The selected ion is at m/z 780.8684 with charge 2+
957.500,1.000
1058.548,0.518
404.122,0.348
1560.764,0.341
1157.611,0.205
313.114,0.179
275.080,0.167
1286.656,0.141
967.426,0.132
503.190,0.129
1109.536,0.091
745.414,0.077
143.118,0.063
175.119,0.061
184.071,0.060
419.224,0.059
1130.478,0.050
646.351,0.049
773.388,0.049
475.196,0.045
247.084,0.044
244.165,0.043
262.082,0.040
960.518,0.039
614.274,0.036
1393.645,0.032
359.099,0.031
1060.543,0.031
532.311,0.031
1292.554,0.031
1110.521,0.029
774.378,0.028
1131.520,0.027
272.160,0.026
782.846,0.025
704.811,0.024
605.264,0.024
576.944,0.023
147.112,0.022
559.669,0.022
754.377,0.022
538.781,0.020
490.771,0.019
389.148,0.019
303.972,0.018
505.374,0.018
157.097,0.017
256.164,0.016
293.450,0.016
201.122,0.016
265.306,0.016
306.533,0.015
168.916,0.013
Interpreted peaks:
| m/z | ion |
|---|---|
| 147.112 | y1 |
| 419.224 | y4 |
| 532.311 | y5 |
| 646.351 | y6 |
| 745.414 | y7 |
| 957.500 | y9 |
| 1058.548 | y10 |
| 1157.611 | y11 |
| 1286.656 | y12 |
| 275.080 | b2 |
| 404.122 | b3 |
| 503.190 | b4 |
| 247.084 | a2 |
| 475.196 | a4 |
| 201.122 | internal-VT |
| 389.148 | internal-C[+57.0215]EV |
Top candidate: [+57.0215]-GC[+57.0215]EVTPDVNISGQK
Confidence in the match: probable, 90%
Mods: carbamidomethylation on the N-terminus and carbamidomethylation on C2
Precursor mass error: -1.7 ppm
Cleavages seen: 9 of 13
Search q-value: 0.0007
Observed mass: 1559.722 Da

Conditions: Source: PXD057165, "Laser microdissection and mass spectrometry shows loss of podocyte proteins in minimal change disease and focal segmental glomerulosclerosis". Organism(s): Homo sapiens. The sample: material: kidney glomeruli (laser-microdissected, FFPE biopsy); clinical group: control (time zero kidney transplant). Cleaved with trypsin. MS/MS acquired on Q Exactive.